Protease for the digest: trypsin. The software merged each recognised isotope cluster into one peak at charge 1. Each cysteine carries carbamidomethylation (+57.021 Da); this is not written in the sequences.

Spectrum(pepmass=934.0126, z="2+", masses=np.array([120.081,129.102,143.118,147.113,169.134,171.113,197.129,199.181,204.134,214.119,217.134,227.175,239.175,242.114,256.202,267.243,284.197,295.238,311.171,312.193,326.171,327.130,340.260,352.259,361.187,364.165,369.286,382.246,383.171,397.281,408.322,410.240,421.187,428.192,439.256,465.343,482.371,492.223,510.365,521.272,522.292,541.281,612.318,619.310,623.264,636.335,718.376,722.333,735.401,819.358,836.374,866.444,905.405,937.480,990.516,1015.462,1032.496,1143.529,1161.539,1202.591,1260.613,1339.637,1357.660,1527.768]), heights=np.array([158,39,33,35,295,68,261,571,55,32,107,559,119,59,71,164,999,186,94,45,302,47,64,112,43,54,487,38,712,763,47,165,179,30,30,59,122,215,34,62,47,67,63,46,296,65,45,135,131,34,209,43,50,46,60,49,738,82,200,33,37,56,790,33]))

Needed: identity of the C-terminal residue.
Lysine [K].

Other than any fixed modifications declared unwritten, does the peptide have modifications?
No modifications to list.

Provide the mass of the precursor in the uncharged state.
The neutral mass is 1866.011 Da, from (m/z − 1.00728) × 2.

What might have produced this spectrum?
#1 IILGLPVEPVNVMAGCGK | confident

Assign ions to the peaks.
129.102 (y1-H2O), 143.118 (internal LG-CO), 147.113 (y1), 169.134 (internal PV-CO), 171.113 (internal LG), 197.129 (internal PV), 199.181 (a2), 204.134 (y2), 214.119 (internal VN), 227.175 (b2), 284.197 (internal ILG), 311.171 (internal PVN), 326.171 (internal PVE), 340.260 (b3), 364.165 (y3), 369.286 (a4), 397.281 (b4), 410.240 (internal PVNV), 421.187 (y4), 439.256 (internal LPVE), 482.371 (a5), 492.223 (y5), 510.365 (b5), 522.292 (internal PVEPV), 541.281 (internal PVNVM), 612.318 (internal PVNVMA), 623.264 (y6), 636.335 (internal PVEPVN), 722.333 (y7), 836.374 (y8), 1015.462 (y10-NH3), 1032.496 (y10), 1143.529 (y11-H2O), 1161.539 (y11), 1260.613 (y12), 1357.660 (y13), 1527.768 (y15)